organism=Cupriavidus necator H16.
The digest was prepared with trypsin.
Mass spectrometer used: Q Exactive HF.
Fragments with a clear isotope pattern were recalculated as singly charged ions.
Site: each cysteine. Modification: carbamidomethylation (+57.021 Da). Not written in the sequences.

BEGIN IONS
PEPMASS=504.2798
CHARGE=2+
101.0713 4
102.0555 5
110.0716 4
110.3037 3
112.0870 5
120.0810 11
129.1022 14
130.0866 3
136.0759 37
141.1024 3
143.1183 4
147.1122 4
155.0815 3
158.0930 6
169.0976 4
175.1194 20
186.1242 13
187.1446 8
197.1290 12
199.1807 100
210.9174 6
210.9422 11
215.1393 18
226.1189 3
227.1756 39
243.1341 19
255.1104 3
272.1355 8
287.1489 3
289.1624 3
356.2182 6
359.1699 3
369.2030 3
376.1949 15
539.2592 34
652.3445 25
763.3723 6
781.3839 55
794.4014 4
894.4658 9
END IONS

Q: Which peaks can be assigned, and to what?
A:
- 175.1194: y1
- 289.1624: y2
- 376.1949: y3
- 539.2592: y4
- 652.3445: y5
- 781.3839: y6
- 894.4658: y7
- 227.1756: b2
- 356.2182: b3
- 158.0930: y1-NH3
- 272.1355: y2-NH3
- 359.1699: y3-NH3
- 763.3723: y6-H2O
- 199.1807: a2
- 215.1393: int(LE-CO)
- 243.1341: int(LE)
- 102.0555: imm. E
- 112.0870: imm. R-NH3
- 136.0759: imm. Y

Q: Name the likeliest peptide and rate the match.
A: LLEIYSNR (prob. 99%)

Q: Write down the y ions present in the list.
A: y1, y2, y3, y4, y5, y6 and y7.